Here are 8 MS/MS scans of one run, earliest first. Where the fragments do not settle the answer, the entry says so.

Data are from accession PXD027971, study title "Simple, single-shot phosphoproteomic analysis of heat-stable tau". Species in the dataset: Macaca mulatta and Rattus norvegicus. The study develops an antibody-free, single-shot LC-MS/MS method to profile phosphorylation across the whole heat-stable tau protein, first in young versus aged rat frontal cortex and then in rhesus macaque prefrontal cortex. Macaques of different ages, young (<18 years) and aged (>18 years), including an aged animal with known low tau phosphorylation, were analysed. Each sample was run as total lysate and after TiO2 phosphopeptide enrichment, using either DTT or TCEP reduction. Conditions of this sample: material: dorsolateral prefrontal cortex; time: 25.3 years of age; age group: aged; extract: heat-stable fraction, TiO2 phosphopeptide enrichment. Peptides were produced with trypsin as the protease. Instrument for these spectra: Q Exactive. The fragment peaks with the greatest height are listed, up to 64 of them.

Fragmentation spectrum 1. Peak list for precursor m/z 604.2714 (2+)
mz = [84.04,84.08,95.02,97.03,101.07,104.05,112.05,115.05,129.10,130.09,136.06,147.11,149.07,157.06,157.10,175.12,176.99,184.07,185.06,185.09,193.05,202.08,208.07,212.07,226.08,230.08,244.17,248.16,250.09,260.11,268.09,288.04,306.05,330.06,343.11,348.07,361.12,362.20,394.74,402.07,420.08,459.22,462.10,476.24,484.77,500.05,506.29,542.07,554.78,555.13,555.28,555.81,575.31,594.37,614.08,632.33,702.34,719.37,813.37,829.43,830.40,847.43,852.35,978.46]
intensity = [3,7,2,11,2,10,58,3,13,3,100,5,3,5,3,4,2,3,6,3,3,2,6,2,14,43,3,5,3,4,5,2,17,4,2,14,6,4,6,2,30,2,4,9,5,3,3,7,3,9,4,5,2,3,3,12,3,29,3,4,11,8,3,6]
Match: NN(deam)MQSGVNNTK
Match confidence: likely, 65%
Could also be: N(deam)NMQSGVNNTK, unlikely, 30%
Annotated peaks (best match): y(1) (147.11) | y(2) (248.16) | y(3) (362.20) | y(4) (476.24) | y(5) (575.31) | y(6) (632.33) | y(7) (719.37) | y(8) (847.43) | y(9) (978.46) | b(2) (230.08) | b(3) (361.12) | y(1)-H2O (129.10) | y(1)-NH3 (130.09) | y(4)-NH3 (459.22) | y(7)-NH3 (702.34) | y(8)-NH3 (830.40) | b(2)-H2O (212.07) | b(3)-H2O (343.11) | a(2) (202.08) | imm Q-NH3 (84.04) | imm K-NH3 (84.08) | imm Q (101.07) | imm M (104.05)

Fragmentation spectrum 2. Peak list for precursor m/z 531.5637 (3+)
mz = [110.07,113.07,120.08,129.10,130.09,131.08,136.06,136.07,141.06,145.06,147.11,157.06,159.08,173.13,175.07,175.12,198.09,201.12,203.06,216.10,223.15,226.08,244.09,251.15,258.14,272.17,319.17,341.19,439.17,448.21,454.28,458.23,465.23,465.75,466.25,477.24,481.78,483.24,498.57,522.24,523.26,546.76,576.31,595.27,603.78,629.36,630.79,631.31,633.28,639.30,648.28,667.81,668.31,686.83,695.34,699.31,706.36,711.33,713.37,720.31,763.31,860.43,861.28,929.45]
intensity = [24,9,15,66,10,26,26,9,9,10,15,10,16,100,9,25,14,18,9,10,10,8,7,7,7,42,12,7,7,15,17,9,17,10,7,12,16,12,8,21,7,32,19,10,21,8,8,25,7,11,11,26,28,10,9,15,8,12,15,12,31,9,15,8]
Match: ASGANYS(ph)FHKESGR as its M+2 isotope
Match confidence: confident, 98%
Could also be: none in contention
Order taken from the database: A1-S2, A4-S7, S12-G13
Annotated peaks: y(1) (175.12) | y(3) (319.17) | y(4) (448.21) | y(5) (576.31) | y(6) (713.37) | y(7) (860.43) | b(2) (159.08) | b(3) (216.10) | y(8)-H3PO4++ (465.23) | y(9)-H3PO4++ (546.76) | y(10)-H3PO4++ (603.78) | y(11)-H3PO4++ (639.30) | y(12)-H3PO4++ (667.81) | y(13)-H3PO4++ (711.33) | b(2)-H2O (141.06) | b(3)-H2O (198.09) | b(8)-NH3 (861.28) | a(2) (131.08) | imm H (110.07) | imm F (120.08) | imm Y (136.07) | y(12)-H3PO4++ M+1 (668.31)

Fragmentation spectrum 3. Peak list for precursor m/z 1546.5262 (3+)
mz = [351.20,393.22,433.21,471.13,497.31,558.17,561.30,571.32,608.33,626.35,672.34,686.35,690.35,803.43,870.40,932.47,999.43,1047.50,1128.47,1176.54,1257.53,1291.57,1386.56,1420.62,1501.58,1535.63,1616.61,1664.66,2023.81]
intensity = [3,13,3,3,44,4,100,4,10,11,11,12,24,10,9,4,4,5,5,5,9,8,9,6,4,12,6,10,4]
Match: NAKKEDS(ph)DEEEEDDS(ph)EEDDEDDEDEDEDEDEIEPAVM(ox)K as its M+1 isotope
Match confidence: probable, 90%
Could also be: NAKKEDS(ph)DEEEEDDS(ph)EEDDEDDEDEDEDEDEIEP(ox)AVMK as its M+1 isotope, unlikely, 5%
Order taken from the database: N1-E5, S7-D21, D22-D24, P34-A35, V36-K38
Annotated peaks (best match): y(3) (393.22) | y(5) (561.30) | y(6) (690.35) | y(7) (803.43) | y(8) (932.47) | y(9) (1047.50) | y(10) (1176.54) | y(11) (1291.57) | y(12) (1420.62) | y(13) (1535.63) | y(14) (1664.66) | y(17) (2023.81) | b(5) (571.32) | b(6) (686.35) | y(5)-CH4SO (497.31) | y(6)-CH4SO (626.35) | y(6)-H2O (672.34) | b(8)-H3PO4 (870.40) | b(9)-H3PO4 (999.43) | b(10)-H3PO4 (1128.47) | b(11)-H3PO4 (1257.53) | b(12)-H3PO4 (1386.56) | b(13)-H3PO4 (1501.58) | b(14)-H3PO4 (1616.61)

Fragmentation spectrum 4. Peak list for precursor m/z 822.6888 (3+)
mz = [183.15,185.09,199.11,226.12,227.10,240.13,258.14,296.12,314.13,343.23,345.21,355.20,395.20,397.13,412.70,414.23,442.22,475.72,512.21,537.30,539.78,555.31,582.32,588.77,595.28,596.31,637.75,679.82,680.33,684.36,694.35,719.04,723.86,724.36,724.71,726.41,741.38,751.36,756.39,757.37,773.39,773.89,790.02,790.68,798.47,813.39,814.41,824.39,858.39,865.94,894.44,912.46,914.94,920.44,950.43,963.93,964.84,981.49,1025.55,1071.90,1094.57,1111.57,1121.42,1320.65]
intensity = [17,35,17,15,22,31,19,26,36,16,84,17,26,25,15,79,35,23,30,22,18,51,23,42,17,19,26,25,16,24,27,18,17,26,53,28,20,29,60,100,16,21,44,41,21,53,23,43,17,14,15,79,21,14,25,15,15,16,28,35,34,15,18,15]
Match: SPEKIEEVLS(ph)PEGS(ph)PSKS(ph)PTK
Match confidence: confident, 98%
Could also be: none in contention
Precursor error: +1.2 ppm | Order taken from the database: S1-P2, P11-S14, P15-K17, P19-K21
Annotated peaks: y(3) (345.21) | y(4) (512.21) | y(7) (824.39) | y(7)++ (412.70) | y(11)++ (637.75) | b(2) (185.09) | b(3) (314.13) | b(4) (442.22) | b(5) (555.31) | b(6) (684.36) | b(7) (813.39) | b(8) (912.46) | b(9) (1025.55) | y(4)-H3PO4 (414.23) | y(7)-H3PO4 (726.41) | y(9)-H3PO4 (950.43) | y(9)-H3PO4++ (475.72) | y(11)-H3PO4++ (588.77) | y(17)-H3PO4++ (963.93) | b(3)-H2O (296.12) | b(5)-H2O (537.30) | b(8)-H2O (894.44) | b(10)-H3PO4 (1094.57) | b(11)-H3PO4++ (596.31) | b(12)-H3PO4 (1320.65) | precursor-H3PO4+++ (790.02) | int(PT) (199.11) | int(PE) (227.10) | int(EK-H2O) (240.13) | int(EK) (258.14) | int(PEK) (355.20)

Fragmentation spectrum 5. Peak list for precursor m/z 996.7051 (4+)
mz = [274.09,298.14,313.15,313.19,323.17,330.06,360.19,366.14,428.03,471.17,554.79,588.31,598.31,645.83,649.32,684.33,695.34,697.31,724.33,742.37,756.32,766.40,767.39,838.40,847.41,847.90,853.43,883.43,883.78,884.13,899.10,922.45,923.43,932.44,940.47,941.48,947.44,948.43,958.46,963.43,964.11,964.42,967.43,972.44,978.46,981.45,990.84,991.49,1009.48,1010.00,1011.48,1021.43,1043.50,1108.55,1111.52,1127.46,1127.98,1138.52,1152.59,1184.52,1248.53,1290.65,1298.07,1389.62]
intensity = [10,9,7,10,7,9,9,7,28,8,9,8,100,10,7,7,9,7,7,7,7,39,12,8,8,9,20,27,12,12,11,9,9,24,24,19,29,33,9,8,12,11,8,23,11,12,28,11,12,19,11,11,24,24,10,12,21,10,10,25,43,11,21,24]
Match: GSQSSDSSSSLSSHRYETPSDAIEVIS(ph)PASSPAPPQEK as its M+1 isotope
Match confidence: possible, 60%
Could also be: none in contention
Annotated peaks: y(5) (598.31) | y(7) (766.40) | y(8) (853.43) | y(9) (940.47) | y(10) (1011.48) | y(11) (1108.55) | y(11)++ (554.79) | y(18)++ (958.46) | b(22)++ (1127.46) | b(24)++ (1248.53) | b(25)++ (1298.07) | y(9)-H2O (922.45) | y(9)-NH3 (923.43) | y(13)-H3PO4 (1290.65) | y(13)-H3PO4++ (645.83) | int(PPQ) (323.17)

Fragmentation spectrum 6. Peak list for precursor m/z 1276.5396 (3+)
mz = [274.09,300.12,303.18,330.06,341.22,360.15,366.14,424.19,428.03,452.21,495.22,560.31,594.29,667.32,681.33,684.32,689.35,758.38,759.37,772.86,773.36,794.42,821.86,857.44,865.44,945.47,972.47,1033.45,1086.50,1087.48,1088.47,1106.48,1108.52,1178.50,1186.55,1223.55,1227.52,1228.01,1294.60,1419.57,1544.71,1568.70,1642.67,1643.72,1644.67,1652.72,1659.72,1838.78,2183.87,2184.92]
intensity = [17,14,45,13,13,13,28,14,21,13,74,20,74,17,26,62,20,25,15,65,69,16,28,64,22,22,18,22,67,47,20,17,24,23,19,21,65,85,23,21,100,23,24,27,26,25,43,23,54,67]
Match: ASAGHAVSIAQDDAGADDWETDPDFVNDVS(ph)EKEQR as its M+2 isotope
Match confidence: confident, 99%
Could also be: none in contention
Protein match: Src substrate cortactin (CTTN, A0A1D5RDP4) | Species: Macaca mulatta | Order taken from the database: A1-H5, Q11-D12, G15-D18, E20-D22, P23-S30, K32-E33, Q34-R35
Annotated peaks: y(2) (303.18) | y(4) (560.31) | y(5) (689.35) | y(13) (1642.67) | y(13)++ (821.86) | b(5) (424.19) | b(6) (495.22) | b(7) (594.29) | b(8) (681.33) | b(9) (794.42) | b(10) (865.44) | b(12) (1108.52) | b(13) (1223.55) | b(14) (1294.60) | b(18) (1652.72) | b(19) (1838.78) | b(22) (2183.87) | y(6)-H3PO4 (758.38) | y(7)-H3PO4 (857.44) | y(8)-H3PO4 (972.47) | y(9)-H3PO4 (1086.50) | y(13)-H3PO4 (1544.71) | y(13)-H3PO4++ (772.86) | y(14)-H3PO4 (1659.72) | b(15)-H2O++ (667.32) | int(PDF) (360.15) | y(13)-H3PO4++ M+1 (773.36)

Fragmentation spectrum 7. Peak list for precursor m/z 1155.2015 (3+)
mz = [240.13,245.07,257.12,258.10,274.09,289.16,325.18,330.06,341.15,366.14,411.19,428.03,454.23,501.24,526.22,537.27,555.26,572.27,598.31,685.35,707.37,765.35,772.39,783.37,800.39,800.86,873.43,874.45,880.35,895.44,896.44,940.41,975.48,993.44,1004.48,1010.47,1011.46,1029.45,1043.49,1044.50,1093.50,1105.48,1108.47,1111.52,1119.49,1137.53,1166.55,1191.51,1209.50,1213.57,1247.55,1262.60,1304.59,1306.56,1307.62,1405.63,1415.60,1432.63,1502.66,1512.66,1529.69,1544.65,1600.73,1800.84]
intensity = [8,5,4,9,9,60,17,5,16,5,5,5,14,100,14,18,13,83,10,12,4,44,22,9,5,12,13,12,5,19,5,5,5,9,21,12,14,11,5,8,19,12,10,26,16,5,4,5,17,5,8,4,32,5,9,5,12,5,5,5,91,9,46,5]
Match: VEQQLS(ph)DLDTPVQETVAPQGQDMTSIAPDNR as its M+1 isotope
Match confidence: probable, 95%
Could also be: none in contention
Order taken from the database: V1-L5, S6-D7, L8-T10, Q13-E14, T15-V16, P28-D29, N30-R31
Annotated peaks: y(2) (289.16) | y(4) (501.24) | y(5) (572.27) | y(6) (685.35) | y(7) (772.39) | y(8) (873.43) | y(9) (1004.48) | y(10) (1119.49) | y(11) (1247.55) | y(12) (1304.59) | y(13) (1432.63) | y(14) (1529.69) | y(14)++ (765.35) | y(15) (1600.73) | y(15)++ (800.86) | y(17) (1800.84) | b(5) (598.31) | b(7) (880.35) | b(10) (1209.50) | b(11) (1306.56) | b(12) (1405.63) | y(13)-NH3 (1415.60) | y(14)-NH3 (1512.66) | b(8)-H3PO4 (895.44) | b(9)-H3PO4 (1010.47) | b(10)-H3PO4 (1111.52) | b(12)-H3PO4 (1307.62) | int(QQ) (257.12) | int(EQ) (258.10) | int(PVQ) (325.18) | int(PQGQ) (411.19) | int(PVQE) (454.23) | int(PQGQD) (526.22)

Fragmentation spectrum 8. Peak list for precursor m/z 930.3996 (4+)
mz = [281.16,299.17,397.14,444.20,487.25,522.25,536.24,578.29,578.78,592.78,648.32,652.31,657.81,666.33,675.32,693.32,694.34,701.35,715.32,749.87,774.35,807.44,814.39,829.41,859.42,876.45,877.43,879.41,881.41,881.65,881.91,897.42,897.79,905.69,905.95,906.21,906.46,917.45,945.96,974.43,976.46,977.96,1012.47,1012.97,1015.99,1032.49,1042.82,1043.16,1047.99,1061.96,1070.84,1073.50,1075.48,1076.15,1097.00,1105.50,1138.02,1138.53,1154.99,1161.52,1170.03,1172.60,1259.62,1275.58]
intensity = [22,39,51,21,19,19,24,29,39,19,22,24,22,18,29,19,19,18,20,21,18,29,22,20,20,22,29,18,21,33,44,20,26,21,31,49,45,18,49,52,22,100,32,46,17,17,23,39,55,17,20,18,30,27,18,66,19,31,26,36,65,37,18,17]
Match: S(ph)KTPPSNLS(ph)PIEDAS(ph)PTEELRQAAEM(ox)EELHR
Match confidence: possible, 50%
Could also be: SKT(ph)PPSNLS(ph)PIEDAS(ph)PTEELRQAAEM(ox)EELHR, unlikely, 35%
Annotated peaks (best match): y(11)++ (693.32) | y(12)++ (749.87) | y(13)++ (814.39) | y(16)++ (977.96) | y(16)+++ (652.31) | b(3) (397.14) | y(16)-CH4SO++ (945.96) | y(17)-H3PO4++ (1012.47) | y(18)-H3PO4++ (1047.99) | y(19)-H3PO4++ (1105.50) | y(20)-H3PO4++ (1170.03) | b(3)-H3PO4 (299.17) | b(7)-H3PO4 (694.34) | b(8)-H3PO4 (807.44) | b(8)-H2O++ (444.20) | b(9)-H3PO4 (974.43) | b(10)-H3PO4++ (536.24) | b(11)-H3PO4++ (592.78) | y(17)-H3PO4++ M+1 (1012.97)